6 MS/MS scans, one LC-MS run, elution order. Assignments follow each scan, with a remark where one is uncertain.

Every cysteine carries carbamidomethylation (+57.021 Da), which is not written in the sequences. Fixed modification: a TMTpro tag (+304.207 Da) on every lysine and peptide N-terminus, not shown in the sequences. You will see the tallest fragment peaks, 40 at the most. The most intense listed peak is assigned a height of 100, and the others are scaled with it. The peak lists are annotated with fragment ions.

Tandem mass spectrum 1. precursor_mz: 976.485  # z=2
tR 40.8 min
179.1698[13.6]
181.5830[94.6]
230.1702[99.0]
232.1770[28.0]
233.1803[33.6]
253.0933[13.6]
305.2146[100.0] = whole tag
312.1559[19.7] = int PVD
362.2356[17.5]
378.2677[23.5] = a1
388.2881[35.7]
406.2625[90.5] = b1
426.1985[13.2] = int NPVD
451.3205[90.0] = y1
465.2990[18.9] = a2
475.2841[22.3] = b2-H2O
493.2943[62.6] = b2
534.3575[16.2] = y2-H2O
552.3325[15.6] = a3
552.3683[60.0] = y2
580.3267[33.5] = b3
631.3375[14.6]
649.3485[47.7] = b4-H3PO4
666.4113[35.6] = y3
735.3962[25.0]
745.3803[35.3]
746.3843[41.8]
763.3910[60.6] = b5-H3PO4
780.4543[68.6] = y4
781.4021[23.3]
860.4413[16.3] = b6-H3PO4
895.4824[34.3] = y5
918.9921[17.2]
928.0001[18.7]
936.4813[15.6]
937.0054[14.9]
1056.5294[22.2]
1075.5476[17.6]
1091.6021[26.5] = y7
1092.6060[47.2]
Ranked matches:
1) TSSS(+79.97)NPVDNNTK	secure
Elemental formula: C65[13C]14H133N18[15N]4O32P; Calculated mass: 1950.9545 Da; Backbone bonds with an ion: 9 of 11; Source protein: Uncharacterized protein (PF3D7_0504800, C0H4C4); Residues: 4681-4692; Taxon: Plasmodium falciparum; Order not fixed by the main ion series: S4-N5, P6-V7

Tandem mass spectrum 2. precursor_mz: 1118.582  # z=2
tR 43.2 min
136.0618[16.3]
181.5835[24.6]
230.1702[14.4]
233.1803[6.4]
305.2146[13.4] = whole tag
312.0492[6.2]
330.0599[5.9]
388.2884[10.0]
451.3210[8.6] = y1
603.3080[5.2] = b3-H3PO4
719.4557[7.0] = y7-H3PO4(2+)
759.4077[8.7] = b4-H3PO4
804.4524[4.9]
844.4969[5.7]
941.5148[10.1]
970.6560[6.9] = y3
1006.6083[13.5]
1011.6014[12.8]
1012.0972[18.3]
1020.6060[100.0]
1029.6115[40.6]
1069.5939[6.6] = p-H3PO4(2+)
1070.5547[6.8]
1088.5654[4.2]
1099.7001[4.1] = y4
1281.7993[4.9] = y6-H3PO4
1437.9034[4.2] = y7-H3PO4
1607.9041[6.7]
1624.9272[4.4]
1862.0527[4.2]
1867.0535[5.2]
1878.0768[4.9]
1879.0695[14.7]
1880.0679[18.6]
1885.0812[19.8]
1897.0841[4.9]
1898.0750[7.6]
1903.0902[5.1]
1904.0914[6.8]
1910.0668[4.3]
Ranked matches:
1) S(+79.97)NDRLS(+79.97)ESKK	probable
Elemental formula: C70[13C]21H159N19[15N]6O34P2; Calculated mass: 2235.1483 Da; Backbone bonds with an ion: 3 of 9; Source protein: Serine/arginine-rich splicing factor 4 (PF3D7_1022400, Q8IJI0); Residues: 410-419; Taxon: Plasmodium falciparum; Order not fixed by the main ion series: S1-S6, S8-K9

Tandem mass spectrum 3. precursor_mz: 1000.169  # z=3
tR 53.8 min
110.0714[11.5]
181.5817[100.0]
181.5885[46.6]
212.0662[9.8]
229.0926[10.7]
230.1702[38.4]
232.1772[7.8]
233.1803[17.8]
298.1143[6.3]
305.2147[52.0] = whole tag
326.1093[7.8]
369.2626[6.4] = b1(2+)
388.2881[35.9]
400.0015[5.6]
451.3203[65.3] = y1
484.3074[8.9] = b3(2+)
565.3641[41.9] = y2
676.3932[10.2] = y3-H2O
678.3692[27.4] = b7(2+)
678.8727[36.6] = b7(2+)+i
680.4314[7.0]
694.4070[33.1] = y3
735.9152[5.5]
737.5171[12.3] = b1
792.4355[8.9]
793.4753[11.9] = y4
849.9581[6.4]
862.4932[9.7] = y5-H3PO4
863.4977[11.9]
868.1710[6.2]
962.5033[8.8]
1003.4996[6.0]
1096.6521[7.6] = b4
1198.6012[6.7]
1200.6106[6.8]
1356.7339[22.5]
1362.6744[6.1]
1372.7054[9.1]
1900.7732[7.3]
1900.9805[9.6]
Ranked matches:
1) KTEESGDLNNNNNS(+79.97)VENK	secure
Elemental formula: C102[13C]21H204N29[15N]6O48P; Calculated mass: 2997.4862 Da; Backbone bonds with an ion: 8 of 17; Source protein: Oocyst rupture protein 1, putative (PF3D7_1146600, Q8IHQ2); Residues: 1238-1255; Taxon: Plasmodium falciparum; Order not fixed by the main ion series: T2-E3, S5-D7, L8-S14

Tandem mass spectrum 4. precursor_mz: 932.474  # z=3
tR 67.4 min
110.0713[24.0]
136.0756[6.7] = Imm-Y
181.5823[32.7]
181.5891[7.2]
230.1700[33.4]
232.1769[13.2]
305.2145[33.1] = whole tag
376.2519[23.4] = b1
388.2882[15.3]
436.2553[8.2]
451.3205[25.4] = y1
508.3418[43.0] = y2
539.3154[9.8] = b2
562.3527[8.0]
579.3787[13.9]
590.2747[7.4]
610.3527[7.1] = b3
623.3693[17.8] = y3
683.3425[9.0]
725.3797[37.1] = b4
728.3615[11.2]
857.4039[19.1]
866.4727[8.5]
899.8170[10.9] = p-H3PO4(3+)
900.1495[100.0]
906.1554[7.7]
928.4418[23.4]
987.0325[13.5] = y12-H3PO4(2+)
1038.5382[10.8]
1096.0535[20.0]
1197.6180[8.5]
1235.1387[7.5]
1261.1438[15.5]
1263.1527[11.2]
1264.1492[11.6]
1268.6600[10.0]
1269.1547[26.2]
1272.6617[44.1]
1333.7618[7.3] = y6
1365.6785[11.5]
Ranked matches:
1) AYADIES(+79.97)RGDYKDDGK	secure
Elemental formula: C100[13C]21H191N24[15N]6O42P; Calculated mass: 2794.3996 Da; Backbone bonds with an ion: 8 of 15; Source protein: Nucleoside transporter 1 (NT1, Q8IDM6); Residues: 10-25; Taxon: Plasmodium falciparum; Order not fixed by the main ion series: I5-D10, Y11-D13

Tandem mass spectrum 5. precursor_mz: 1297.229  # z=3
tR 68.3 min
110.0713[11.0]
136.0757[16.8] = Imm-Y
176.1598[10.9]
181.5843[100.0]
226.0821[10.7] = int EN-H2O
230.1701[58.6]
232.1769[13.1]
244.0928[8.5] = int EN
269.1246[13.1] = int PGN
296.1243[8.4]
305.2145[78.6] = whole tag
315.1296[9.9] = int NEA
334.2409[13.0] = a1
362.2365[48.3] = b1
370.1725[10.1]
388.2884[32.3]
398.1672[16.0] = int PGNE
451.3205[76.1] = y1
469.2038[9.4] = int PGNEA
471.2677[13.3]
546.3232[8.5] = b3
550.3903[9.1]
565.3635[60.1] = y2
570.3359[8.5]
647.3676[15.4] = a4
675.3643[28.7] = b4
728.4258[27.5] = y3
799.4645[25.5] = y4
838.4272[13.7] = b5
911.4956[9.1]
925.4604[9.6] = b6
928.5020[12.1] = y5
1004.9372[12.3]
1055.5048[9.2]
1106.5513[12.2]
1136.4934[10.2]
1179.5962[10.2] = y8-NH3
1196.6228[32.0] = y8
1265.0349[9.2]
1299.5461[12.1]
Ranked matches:
1) GPSEYSEYNRNNMCYENNS(+79.97)PGNEAYNK	favoured
2) GPSEYSEY(+79.97)NRNNMCYENNSPGNEAYNK	outside chance
Too few site-determining ions to place the modification firmly.
Source protein: Replication protein A1, large subunit (PF3D7_0409600, Q9U0J0); Residues: 375-401; Taxon: Plasmodium falciparum

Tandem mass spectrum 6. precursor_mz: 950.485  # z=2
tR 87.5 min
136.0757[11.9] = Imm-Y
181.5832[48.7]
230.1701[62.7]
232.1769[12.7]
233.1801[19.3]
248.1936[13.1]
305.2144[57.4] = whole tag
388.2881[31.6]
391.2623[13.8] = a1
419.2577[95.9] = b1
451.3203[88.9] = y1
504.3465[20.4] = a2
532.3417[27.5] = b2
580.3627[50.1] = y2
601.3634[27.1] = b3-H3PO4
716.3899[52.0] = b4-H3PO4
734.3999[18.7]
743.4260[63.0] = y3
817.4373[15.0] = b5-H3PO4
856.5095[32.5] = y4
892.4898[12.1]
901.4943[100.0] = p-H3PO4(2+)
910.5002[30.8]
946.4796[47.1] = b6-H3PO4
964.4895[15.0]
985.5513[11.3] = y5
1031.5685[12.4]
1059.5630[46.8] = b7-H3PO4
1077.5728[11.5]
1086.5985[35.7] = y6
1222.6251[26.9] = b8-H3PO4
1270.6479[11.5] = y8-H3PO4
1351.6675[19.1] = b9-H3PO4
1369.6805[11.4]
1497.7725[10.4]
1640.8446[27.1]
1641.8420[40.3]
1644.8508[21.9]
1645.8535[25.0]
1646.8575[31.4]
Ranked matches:
1) NLS(+79.97)DTELYEK	probable
2) NLSDT(+79.97)ELYEK	outside chance
Too few site-determining ions to place the modification firmly.
Elemental formula: C68[13C]14H133N14[15N]4O30P; Calculated mass: 1898.9524 Da; Backbone bonds with an ion: 8 of 9; Source protein: Rab-GAP TBC domain-containing protein (PF3D7_0323100, O97299); Residues: 41-50; Taxon: Plasmodium falciparum; Order not fixed by the main ion series: S3-D4

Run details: The sample under study is from Plasmodium falciparum 3D7. The study examines how stimulation loop phosphorylation (T695) and cGMP binding regulate the Plasmodium falciparum cGMP-dependent protein kinase PKG during egress. Schizonts from a PKG-GFP control line and rapamycin-treated T695A and T695E mutant lines were synchronised with compound 2, released for 15 minutes, and profiled by TMTpro 18-plex phosphoproteomics. All conditions are mixed in each run. Saponin-lysed schizonts, urea extraction, LysC/trypsin digestion, TMTpro 18-plex labelling, SMOAC (TiO2 and Fe-NTA) phosphopeptide enrichment, high-pH reversed-phase fractionation; nanoLC on 50 cm EASY-Spray column, Orbitrap DDA with HCD MS2 and SPS MS3. Sample conditions: strain: 3D7; material: schizonts; treatment: compound 2 for 2 h then washout for 15 min; extract: phosphopeptides (SMOAC TiO2 and Fe-NTA), high pH reversed-phase fraction; tmt mix: PKG-GFP control, pkg T695A and pkg T695E lines (rapamycin treated), 3 biological x 2 technical replicates; fraction: 4. The peptides result from digestion with trypsin. The instrument was Orbitrap Eclipse, and the fragmentation method was HCD.